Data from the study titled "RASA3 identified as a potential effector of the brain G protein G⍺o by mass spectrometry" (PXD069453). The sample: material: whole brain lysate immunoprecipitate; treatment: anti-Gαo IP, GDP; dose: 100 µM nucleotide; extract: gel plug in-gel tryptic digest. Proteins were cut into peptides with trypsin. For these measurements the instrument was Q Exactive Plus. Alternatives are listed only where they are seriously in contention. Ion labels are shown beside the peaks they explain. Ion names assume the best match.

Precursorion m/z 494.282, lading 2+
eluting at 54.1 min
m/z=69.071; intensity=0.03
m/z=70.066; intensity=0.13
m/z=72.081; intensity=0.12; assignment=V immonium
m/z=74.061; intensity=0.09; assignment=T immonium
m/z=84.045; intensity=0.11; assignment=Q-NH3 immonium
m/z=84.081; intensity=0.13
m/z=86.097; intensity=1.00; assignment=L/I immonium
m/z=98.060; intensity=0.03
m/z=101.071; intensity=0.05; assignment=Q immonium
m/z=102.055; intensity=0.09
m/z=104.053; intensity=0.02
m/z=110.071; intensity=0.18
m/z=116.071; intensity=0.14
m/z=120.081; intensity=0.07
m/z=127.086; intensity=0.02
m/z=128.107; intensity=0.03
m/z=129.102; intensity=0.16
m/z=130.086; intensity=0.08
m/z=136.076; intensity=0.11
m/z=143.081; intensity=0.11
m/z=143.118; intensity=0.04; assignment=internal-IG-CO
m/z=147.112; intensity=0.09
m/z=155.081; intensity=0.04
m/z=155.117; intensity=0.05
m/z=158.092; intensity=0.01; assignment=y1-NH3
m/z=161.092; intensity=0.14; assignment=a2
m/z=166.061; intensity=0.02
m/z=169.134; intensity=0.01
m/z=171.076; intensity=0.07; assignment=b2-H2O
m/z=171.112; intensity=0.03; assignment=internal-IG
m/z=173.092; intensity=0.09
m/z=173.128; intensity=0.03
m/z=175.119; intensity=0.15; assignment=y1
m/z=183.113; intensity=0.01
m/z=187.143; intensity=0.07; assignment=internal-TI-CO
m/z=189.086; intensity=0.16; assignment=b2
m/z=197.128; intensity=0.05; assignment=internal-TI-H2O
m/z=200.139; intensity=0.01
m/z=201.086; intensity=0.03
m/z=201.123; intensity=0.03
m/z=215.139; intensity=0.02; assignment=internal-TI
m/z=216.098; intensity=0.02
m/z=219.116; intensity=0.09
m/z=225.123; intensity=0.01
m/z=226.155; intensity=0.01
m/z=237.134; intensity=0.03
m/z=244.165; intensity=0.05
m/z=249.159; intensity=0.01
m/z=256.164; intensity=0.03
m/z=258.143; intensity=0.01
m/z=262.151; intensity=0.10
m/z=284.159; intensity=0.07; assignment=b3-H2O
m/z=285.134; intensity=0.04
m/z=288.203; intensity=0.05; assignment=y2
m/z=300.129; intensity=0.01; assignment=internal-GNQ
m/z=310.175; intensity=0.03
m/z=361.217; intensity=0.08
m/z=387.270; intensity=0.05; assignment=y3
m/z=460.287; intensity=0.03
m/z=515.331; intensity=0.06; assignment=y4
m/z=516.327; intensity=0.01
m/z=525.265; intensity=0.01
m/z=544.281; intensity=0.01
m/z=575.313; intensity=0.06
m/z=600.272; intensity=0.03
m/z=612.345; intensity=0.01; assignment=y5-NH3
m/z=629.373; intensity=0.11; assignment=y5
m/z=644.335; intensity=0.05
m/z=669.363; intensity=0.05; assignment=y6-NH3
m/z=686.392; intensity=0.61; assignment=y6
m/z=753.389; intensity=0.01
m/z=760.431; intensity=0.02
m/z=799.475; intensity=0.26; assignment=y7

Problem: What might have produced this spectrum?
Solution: STIGNQVIR
Probability: 99%

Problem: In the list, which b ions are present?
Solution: b2.

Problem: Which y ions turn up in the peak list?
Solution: y1, y2, y3, y4, y5, y6 and y7.

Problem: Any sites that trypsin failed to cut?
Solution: No missed cleavages.

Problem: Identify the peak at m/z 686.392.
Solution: The ion y6 accounts for m/z 686.392: the last 6 residues (GNQVIR), charge 1+.